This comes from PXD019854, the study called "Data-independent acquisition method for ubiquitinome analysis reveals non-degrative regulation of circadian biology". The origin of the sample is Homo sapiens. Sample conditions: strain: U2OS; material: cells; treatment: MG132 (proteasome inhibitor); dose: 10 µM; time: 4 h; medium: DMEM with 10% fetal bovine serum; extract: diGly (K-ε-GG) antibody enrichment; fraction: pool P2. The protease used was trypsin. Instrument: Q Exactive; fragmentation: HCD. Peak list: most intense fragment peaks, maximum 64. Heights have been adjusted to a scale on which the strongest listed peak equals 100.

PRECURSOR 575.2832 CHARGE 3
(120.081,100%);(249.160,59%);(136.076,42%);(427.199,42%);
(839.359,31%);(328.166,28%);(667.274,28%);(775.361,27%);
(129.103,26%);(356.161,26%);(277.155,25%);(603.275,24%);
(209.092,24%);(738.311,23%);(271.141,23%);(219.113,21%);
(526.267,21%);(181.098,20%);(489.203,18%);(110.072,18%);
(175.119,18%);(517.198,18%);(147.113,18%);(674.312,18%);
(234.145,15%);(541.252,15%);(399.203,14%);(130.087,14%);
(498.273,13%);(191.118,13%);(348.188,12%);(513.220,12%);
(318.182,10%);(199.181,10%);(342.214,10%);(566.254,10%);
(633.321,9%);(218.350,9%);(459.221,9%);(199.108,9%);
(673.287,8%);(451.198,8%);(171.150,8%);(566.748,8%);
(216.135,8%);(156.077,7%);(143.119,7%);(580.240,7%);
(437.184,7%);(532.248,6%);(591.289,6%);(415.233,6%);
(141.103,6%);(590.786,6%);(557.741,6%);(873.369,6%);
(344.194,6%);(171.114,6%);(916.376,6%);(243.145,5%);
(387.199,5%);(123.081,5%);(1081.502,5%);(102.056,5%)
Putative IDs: {"EPFAVVK[GG]TASEM[Oxidation]ER": 0.99}
PTMs: a diglycine remnant of ubiquitin on K7 and oxidation on M12 | Chemical formula: C73H118N20O26S | Calculated mass: 1722.8247 Da | Error: +1.8 ppm | Share of listed intensity explained: 45% | Cleavages seen: 8 of 13 | Organism: Homo sapiens | Measured neutral mass: 1722.828 Da | Order not shown by the fragments: E1-V5, M12-E13
Annotated peaks:
(120.081,100%) immonium F;(249.160,59%) n/a;(136.076,42%) n/a;(427.199,42%) b4-18;
(839.359,31%) y7;(328.166,28%) n/a;(667.274,28%) y5;(775.361,27%) b13(2+);
(129.103,26%) n/a;(356.161,26%) b3-18;(277.155,25%) n/a;(603.275,24%) y5-64;
(209.092,24%) b2-18;(738.311,23%) y6;(271.141,23%) n/a;(219.113,21%) n/a;
(526.267,21%) b5-18;(181.098,20%) n/a;(489.203,18%) n/a;(110.072,18%) n/a;
(175.119,18%) y1;(517.198,18%) n/a;(147.113,18%) n/a;(674.312,18%) y6-64;
(234.145,15%) n/a;(541.252,15%) y8(2+);(399.203,14%) n/a;(130.087,14%) n/a;
(498.273,13%) n/a;(191.118,13%) n/a;(348.188,12%) n/a;(513.220,12%) n/a;
(318.182,10%) int. FAV;(199.181,10%) n/a;(342.214,10%) n/a;(566.254,10%) n/a;
(633.321,9%) n/a;(218.350,9%) n/a;(459.221,9%) n/a;(199.108,9%) a2;
(673.287,8%) n/a;(451.198,8%) y3;(171.150,8%) n/a;(566.748,8%) n/a;
(216.135,8%) n/a;(156.077,7%) n/a;(143.119,7%) n/a;(580.240,7%) y4;
(437.184,7%) n/a;(532.248,6%) y8-18(2+);(591.289,6%) y9(2+)+i;(415.233,6%) int. K[GG]TA;
(141.103,6%) n/a;(590.786,6%) y9(2+);(557.741,6%) n/a;(873.369,6%) n/a;
(344.194,6%) n/a;(171.114,6%) n/a;(916.376,6%) n/a;(243.145,5%) n/a;
(387.199,5%) y3-64;(123.081,5%) n/a;(1081.502,5%) y8;(102.056,5%) a1